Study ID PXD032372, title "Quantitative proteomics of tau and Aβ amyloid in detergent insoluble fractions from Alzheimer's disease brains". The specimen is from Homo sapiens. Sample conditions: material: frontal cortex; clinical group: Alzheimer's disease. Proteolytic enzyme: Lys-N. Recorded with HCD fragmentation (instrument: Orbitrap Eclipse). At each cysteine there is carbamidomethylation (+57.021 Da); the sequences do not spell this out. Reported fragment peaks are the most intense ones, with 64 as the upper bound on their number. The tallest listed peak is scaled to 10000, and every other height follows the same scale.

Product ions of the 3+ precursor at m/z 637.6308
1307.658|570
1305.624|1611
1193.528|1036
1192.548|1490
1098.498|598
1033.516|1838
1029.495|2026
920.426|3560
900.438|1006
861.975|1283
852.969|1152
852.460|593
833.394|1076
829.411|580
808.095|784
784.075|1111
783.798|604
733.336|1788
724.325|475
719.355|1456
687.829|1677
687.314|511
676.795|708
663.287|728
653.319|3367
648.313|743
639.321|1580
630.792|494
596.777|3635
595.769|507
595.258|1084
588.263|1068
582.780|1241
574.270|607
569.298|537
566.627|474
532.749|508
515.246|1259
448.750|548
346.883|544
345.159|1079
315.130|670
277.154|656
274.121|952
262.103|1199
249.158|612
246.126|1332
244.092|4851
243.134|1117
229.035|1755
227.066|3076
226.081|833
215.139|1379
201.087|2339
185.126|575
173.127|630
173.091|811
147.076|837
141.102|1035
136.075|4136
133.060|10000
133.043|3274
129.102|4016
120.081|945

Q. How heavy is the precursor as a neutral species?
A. 1909.871 Da, i.e. (m/z − 1.00728) × 3.

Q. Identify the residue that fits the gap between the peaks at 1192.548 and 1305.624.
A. The gap amounts to 113.076; the matching residue is leucine or isoleucine (L/I) at residue mass 113.084.

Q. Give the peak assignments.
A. 133.060 is y1 +N, 262.103 is y2 +E, 829.411 is b7, 900.438 is b8 +A, 1029.495 is b9 +E, 515.246 is b9²⁺, 1192.548 is b10 +Y, 596.777 is b10²⁺, 1305.624 is b11 +I, 653.319 is b11²⁺, 733.336 is b12²⁺ +C, 244.092 is y2-H2O, 315.130 is y3-H2O, 1193.528 is y10-H2O, 588.263 is b10-NH3²⁺, 724.325 is b12-H2O²⁺, 173.091 is int. EA-CO, 185.126 is int. IA, 201.087 is int. EA, 246.126 is int. IC-CO, 249.158 is int. YI-CO, 274.121 is int. IC, 277.154 is int. YI, 345.159 is int. CIA, 133.043 is Imm-C(cam), 136.075 is Imm-Y

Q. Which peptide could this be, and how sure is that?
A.
#1 KVDKNDEAEYICIAEN: 99%

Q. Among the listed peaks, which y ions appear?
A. y1 and y2.